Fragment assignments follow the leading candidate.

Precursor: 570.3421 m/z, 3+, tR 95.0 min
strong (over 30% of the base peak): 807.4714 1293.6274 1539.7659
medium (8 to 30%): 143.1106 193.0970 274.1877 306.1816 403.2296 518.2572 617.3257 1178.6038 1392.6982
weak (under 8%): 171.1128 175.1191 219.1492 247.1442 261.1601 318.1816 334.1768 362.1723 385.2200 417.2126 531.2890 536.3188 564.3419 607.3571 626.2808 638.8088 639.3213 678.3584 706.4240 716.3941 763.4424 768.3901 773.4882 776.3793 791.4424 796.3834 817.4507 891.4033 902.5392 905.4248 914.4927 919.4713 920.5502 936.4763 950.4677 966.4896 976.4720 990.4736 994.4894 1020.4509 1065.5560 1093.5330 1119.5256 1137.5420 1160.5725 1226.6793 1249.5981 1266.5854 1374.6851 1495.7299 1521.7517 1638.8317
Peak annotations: 175.1191 y1 +R | 531.2890 y5 | 678.3584 y6 +F | 791.4424 y7 +I | 1226.6793 y11 | 773.4882 b7-NH3 | 564.3419 p-H2O³⁺
ID: QLIKPPIQIFGLEGR [tentative]
Measured neutral mass: 1708.004 Da

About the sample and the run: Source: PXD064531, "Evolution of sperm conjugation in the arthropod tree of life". Sample details: organism: Cuerna striata; material: spermatostyles (pooled from several males); extract: SDS-PAGE gel slice, in-gel tryptic digest; fraction: gel slice 3. Digestion of the proteins employed trypsin. What were the spectra measured on? Orbitrap Fusion Lumos.